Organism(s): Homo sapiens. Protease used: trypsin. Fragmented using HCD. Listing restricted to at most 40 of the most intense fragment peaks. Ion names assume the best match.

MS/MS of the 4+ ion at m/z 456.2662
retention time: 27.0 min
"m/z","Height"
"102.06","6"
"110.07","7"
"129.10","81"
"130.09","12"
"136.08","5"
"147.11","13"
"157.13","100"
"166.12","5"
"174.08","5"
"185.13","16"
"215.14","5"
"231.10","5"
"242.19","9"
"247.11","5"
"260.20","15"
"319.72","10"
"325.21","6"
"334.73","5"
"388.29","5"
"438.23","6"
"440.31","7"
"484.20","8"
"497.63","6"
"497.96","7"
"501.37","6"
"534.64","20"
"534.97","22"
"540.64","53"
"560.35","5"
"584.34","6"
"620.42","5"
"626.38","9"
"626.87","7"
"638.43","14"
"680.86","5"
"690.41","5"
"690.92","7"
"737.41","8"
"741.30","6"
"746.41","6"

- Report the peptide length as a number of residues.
  15 residues long.

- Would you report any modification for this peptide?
  Negative.

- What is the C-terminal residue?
  K, lysine.

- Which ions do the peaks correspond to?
  147.11 [y1 +K] | 260.20 [y2 +L] | 388.29 [y3 +K] | 501.37 [y4 +L] | 638.43 [y5 +H] | 319.72 [y5^2] | 440.31 [y7^2 +IK] | 584.34 [y14^3] | 185.13 [b2 +AI] | 129.10 [y1-H2O] | 130.09 [y1-NH3] | 242.19 [y2-H2O] | 560.35 [y9-NH3^2] | 157.13 [a2] | 102.06 [imm(E)] | 110.07 [imm(H)]

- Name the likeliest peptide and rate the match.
  AIEEKDQEIKHLKLK [99%]

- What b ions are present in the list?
  b2.

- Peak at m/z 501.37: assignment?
  The ion at m/z 501.37 is y4, corresponding to the last 4 residues (LKLK), charge 1+.